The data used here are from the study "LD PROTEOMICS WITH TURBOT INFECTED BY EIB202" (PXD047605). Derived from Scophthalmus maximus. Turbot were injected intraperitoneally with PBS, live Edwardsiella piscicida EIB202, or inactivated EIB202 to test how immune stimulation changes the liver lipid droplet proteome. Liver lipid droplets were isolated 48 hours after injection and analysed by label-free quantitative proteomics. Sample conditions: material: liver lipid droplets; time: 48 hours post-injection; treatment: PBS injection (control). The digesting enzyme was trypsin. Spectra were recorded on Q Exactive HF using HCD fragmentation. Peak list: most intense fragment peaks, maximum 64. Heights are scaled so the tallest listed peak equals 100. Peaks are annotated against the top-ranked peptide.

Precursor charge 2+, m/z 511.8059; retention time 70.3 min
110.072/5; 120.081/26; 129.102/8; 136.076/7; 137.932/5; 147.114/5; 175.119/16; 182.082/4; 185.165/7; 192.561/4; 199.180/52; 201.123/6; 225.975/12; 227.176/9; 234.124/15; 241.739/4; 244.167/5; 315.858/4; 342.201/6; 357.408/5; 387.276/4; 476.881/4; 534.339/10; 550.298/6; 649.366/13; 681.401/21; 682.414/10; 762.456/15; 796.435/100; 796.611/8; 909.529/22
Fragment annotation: y1 at 175.119; y3 at 387.276; y4 at 534.339; y5 at 681.401; y6 at 796.435; y7 at 909.529; b2 at 227.176; b3 at 342.201; a2 at 199.180; immonium F at 120.081
First choice: IIDFFVIR [0.99]
PTMs: none; Molecular formula: C51H79N11O11; Matched intensity: 64%; Order taken from the database: V6-I7